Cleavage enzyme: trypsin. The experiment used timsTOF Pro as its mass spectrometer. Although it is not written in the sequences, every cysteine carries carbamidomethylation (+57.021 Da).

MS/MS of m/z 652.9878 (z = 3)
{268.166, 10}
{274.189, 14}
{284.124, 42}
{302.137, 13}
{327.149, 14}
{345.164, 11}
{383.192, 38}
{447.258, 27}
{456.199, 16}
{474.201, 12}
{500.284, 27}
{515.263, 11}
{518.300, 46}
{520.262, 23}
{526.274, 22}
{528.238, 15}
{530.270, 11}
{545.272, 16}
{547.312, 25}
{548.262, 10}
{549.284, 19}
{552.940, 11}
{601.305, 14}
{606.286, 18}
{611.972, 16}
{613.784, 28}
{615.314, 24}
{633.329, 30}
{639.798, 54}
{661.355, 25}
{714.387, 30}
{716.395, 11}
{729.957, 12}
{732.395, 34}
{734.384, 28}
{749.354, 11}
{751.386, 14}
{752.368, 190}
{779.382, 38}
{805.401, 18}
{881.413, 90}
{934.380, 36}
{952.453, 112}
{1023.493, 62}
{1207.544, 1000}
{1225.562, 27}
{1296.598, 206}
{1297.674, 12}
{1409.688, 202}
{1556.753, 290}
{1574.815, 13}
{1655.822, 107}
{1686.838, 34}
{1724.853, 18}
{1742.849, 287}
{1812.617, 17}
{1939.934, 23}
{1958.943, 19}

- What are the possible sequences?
  DVSVFLAW[Oxidation]AAEPEHDVR
Match probability: 90%
Alternative assignments: none found

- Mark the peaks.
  {"1207.544": "y10-H2O", "1556.753": "y13", "1742.849": "y15", "1296.598": "y11", "1409.688": "y12", "752.368": "y6", "952.453": "y8", "1655.822": "y14", "881.413": "y7", "1023.493": "y9", "639.798": "y11-H2O^2+", "284.124": "b3-H2O", "383.192": "b4-H2O", "732.395": "b7", "714.387": "b7-H2O", "1225.562": "y10", "447.258": "internal SVFL", "661.355": "b6", "526.274": "y4", "1724.853": "y15-H2O", "274.189": "y2", "302.137": "b3", "474.201": "internal W[Oxidation]AAE", "530.270": "b5-H2O"}

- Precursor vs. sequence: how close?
  Taking 652.9865 as the calculated m/z, the error equals +2.0 ppm.

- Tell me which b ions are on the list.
  b3, b6 and b7.

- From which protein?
  Cytochrome c1 (AM587_10009228, A0A0W8CW94), residues 243 to 259; it is shared, with other genes numbering 3.

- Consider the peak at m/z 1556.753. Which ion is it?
  The identity of the m/z 1556.753 peak is y13: the last 13 residues (FLAWAAEPEHDVR), charge 1+.